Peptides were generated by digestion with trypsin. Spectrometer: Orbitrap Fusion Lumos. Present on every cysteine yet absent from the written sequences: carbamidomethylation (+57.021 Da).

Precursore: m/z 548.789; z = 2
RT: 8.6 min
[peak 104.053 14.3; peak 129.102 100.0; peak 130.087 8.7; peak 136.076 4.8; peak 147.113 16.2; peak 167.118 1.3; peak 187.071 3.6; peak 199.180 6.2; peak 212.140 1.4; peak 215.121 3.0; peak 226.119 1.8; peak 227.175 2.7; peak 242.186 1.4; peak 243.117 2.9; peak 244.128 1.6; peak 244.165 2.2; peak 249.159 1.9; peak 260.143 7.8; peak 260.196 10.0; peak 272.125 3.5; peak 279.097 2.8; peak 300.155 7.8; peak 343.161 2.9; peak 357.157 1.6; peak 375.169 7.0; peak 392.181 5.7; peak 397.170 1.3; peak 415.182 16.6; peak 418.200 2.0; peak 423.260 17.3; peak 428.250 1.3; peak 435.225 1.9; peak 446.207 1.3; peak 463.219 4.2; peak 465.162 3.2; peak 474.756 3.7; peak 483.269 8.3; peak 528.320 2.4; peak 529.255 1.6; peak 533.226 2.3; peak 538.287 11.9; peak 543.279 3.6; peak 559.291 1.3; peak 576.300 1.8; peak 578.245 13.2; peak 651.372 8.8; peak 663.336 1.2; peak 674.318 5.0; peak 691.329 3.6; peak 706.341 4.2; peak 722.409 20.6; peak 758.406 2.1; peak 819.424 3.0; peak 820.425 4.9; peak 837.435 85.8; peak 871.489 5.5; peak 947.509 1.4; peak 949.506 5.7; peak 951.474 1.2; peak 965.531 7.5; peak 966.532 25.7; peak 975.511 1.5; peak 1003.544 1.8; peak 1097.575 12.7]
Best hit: MKDALDYLK
Certainty: 0.99
Monoisotopic mass: 1095.5634 Da; Explained intensity: 75%
Interpreted peaks:
immonium M	104.053
y1-H2O	129.102
y1-NH3	130.087
immonium Y	136.076
y1	147.113
internal DA	187.071
y2-H2O	242.186
b2-NH3	243.117
internal KD	244.128
b2	260.143
y2	260.196
internal DY	279.097
internal DAL	300.155
b3-H2O	357.157
b3	375.169
internal LDY	392.181
internal DALD	415.182
y3	423.260
internal KDAL	428.250
b4	446.207
internal ALDY	463.219
y8-NH3(2+)	474.756
y8(2+)	483.269
y4	538.287
b5	559.291
y5	651.372
b6	674.318
y6	722.409
y7-H2O	819.424
y7	837.435
y8	965.531